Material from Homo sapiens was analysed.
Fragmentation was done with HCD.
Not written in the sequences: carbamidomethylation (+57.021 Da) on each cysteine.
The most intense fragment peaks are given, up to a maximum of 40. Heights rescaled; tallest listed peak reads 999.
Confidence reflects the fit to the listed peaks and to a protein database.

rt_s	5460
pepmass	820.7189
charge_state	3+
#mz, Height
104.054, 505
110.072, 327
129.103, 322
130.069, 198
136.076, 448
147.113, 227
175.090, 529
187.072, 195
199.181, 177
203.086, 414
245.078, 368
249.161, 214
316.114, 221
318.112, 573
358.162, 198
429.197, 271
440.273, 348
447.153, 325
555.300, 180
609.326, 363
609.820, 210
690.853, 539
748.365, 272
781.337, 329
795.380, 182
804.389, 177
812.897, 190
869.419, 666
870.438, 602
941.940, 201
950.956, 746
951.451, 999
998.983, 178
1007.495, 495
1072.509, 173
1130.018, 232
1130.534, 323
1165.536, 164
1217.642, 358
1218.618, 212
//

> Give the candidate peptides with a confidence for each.
MADELYNQDYPIHSVEDRHK
Confidence in the match: near certain, 99%

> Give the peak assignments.
147.11: y1, 440.27: y3, 555.30: y4, 870.44: y7, 1007.50: y8, 1217.64: y10, 609.33: y10++, 690.85: y11++, 748.37: y12++, 869.42: y14++, 950.96: y15++, 203.09: b2, 318.11: b3, 447.15: b4, 129.10: y1-H2O, 941.94: y15-H2O++, 998.98: y16-NH3++, 175.09: a2, 187.07: int(AD), 245.08: int(DE), 316.11: int(ADE), 358.16: int(DEL), 429.20: int(ADEL), 104.05: Imm-M, 110.07: Imm-H, 136.08: Imm-Y, 951.45: y15++ isotope

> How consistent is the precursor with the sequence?
The deviation from the calculated m/z of 820.7131 is +7.0 ppm.

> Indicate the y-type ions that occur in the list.
y1, y3, y4, y7, y8, y10, y11, y12, y14 and y15.